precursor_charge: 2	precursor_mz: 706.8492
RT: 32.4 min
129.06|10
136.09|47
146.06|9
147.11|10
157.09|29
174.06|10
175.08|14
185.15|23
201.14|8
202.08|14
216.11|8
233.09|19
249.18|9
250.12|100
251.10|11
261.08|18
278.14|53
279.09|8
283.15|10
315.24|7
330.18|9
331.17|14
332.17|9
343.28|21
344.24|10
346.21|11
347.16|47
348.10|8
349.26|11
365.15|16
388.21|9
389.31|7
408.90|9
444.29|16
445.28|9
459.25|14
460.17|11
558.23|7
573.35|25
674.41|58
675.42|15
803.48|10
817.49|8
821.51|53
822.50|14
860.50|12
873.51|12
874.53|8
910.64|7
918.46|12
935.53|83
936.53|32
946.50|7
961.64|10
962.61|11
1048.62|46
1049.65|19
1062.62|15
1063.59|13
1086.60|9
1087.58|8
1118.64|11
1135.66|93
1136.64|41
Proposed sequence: NYSLNFTNANVR - 99%
Elemental formula: C61H93N19O20; Monoisotopic mass: 1411.6844 Da; Mass error: -0.4 ppm; Bonds covered: 9 of 11; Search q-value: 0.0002; Order not fixed by the main ion series: N1-Y2, N10-V11
Assignments:
  175.08 y1
  388.21 y3
  459.25 y4
  573.35 y5
  674.41 y6
  821.51 y7
  935.53 y8
  1048.62 y9
  1135.66 y10
  278.14 b2
  365.15 b3
  157.09 y1-H2O
  803.48 y7-H2O
  918.46 y8-NH3
  1118.64 y10-NH3
  261.08 b2-NH3
  347.16 b3-H2O
  250.12 a2
  136.09 Y immonium
  675.42 y6 isotope
  822.50 y7 isotope
  936.53 y8 isotope
  1049.65 y9 isotope
  1136.64 y10 isotope

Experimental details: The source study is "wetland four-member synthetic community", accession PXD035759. Recorded for this sample: organism: Ruminiclostridium cellulolyticum + Desulfovibrio vulgaris + Methanospirillum hungatei + Methanosaeta concilii; strain: H10 + Hildenborough + JF-1 + GP6; material: cells (quad-culture cell pellet); medium: modified VM medium with 10 g/L cellulose. Proteolysis was carried out with trypsin. Precursors were fragmented using HCD; instrument: LTQ Orbitrap Elite. Low-resolution MS/MS; allow 0.5 m/z on fragment masses.